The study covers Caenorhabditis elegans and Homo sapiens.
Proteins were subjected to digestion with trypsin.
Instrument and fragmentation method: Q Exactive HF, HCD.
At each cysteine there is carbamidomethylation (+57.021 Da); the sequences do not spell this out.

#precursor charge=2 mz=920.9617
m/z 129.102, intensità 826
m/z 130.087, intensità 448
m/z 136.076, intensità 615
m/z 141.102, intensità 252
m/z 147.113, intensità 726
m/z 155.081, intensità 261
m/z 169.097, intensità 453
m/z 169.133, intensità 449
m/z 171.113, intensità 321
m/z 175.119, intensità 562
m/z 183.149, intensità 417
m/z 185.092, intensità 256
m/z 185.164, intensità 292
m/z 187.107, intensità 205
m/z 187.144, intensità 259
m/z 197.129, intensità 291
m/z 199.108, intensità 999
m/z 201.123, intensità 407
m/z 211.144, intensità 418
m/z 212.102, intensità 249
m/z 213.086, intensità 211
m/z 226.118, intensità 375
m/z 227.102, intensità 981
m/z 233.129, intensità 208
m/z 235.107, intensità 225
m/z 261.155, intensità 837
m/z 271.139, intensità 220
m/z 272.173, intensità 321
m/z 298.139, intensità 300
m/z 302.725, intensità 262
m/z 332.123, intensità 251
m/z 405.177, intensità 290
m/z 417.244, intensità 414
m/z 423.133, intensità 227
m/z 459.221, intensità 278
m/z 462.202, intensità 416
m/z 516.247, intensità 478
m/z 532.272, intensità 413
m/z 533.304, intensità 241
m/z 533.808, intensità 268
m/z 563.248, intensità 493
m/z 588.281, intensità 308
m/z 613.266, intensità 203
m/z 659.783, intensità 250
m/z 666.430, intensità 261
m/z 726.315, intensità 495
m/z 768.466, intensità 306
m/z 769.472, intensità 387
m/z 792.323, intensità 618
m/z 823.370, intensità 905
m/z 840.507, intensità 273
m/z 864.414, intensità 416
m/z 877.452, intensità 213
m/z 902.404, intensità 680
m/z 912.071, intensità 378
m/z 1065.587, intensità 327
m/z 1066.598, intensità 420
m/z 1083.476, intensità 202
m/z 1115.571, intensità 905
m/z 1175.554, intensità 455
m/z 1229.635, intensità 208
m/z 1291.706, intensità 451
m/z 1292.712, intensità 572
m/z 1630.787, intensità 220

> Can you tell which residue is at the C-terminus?
K, that is, lysine.

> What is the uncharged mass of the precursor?
The neutral mass is 1839.909 Da, from (m/z − 1.00728) × 2.

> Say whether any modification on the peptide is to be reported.
None to report.

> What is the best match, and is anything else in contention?
LPTGNENPEMLLDGVNK
P(correct): 0.99

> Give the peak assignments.
y1 = 147.113; y2 = 261.155; y4 = 417.244; y5 = 532.272; y10 = 1115.571; y11 = 1229.635; y15 = 1630.787; y16++ = 864.414; b2 = 211.144; b10 = 1083.476; y1-H2O = 129.102; y1-NH3 = 130.087; a2 = 183.149; int(GVN) = 271.139